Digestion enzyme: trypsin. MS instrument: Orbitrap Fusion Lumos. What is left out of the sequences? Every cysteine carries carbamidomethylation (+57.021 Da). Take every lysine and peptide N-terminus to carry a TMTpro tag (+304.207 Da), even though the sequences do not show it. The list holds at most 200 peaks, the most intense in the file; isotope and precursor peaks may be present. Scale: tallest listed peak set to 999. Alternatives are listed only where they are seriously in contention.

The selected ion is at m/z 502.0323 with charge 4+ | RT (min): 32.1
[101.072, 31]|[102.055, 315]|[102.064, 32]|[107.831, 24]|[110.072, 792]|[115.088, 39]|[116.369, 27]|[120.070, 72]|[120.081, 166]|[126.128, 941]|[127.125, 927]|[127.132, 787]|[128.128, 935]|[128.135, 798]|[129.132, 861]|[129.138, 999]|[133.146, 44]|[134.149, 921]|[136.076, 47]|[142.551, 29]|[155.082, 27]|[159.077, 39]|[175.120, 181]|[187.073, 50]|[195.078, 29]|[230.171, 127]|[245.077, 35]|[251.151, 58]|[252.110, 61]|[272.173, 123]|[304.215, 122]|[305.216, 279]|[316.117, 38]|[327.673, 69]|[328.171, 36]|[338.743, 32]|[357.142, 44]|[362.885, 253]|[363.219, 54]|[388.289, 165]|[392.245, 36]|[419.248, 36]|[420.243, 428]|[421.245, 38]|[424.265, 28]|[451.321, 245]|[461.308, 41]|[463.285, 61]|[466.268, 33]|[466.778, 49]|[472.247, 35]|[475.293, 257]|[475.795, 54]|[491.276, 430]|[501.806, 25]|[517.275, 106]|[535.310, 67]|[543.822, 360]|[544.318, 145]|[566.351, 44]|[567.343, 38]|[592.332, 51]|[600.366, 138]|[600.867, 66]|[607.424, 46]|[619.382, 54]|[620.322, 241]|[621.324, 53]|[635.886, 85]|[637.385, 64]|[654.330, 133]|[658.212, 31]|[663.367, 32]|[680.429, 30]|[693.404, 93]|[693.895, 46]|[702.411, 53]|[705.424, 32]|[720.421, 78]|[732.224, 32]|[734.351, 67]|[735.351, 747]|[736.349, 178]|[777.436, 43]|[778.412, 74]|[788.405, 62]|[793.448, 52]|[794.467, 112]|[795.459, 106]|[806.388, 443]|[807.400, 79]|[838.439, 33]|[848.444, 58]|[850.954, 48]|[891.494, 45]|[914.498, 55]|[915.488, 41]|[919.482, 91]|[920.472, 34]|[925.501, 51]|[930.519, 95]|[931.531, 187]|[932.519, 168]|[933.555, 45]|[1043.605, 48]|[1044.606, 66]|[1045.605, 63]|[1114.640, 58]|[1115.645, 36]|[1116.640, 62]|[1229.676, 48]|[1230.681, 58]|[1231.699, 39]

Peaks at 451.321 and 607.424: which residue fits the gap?
Peak-to-peak difference 156.103; matches arginine (R), residue mass 156.101.

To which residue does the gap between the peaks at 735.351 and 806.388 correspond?
Delta = 71.037; match: alanine (A) (residue mass 71.037).

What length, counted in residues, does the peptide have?
It has 12 residues.

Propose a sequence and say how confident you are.
DAEDALHNLDRK [99%]

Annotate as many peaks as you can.
451.321 -> y1, 607.424 -> y2, 304.215 -> y2++, 475.293 -> y5++, 543.822 -> y6++, 362.885 -> y6+++, 600.366 -> y7++, 635.886 -> y8++, 693.404 -> y9++, 793.448 -> y11++, 420.243 -> b1, 491.276 -> b2, 620.322 -> b3, 735.351 -> b4, 806.388 -> b5, 919.482 -> b6, 705.424 -> y3-NH3, 466.778 -> y5-NH3++, 535.310 -> y6-NH3++, 392.245 -> a1, 463.285 -> a2, 592.332 -> a3, 159.077 -> int. DA-CO, 187.073 -> int. DA, 245.077 -> int. ED, 251.151 -> int. LH, 252.110 -> int. HN, 316.117 -> int. AED, 102.055 -> imm. E, 110.072 -> imm. H, 305.216 -> whole tag, 126.128 -> reporter ion, 127.125 -> reporter ion, 127.132 -> reporter ion, 128.128 -> reporter ion, 128.135 -> reporter ion, 129.132 -> reporter ion, 129.138 -> reporter ion, 133.146 -> reporter ion, 134.149 -> reporter ion, 363.219 -> y6+++ isotope, 421.245 -> b1 isotope, 475.795 -> y5++ isotope, 600.867 -> y7++ isotope, 621.324 -> b3 isotope, 736.349 -> b4 isotope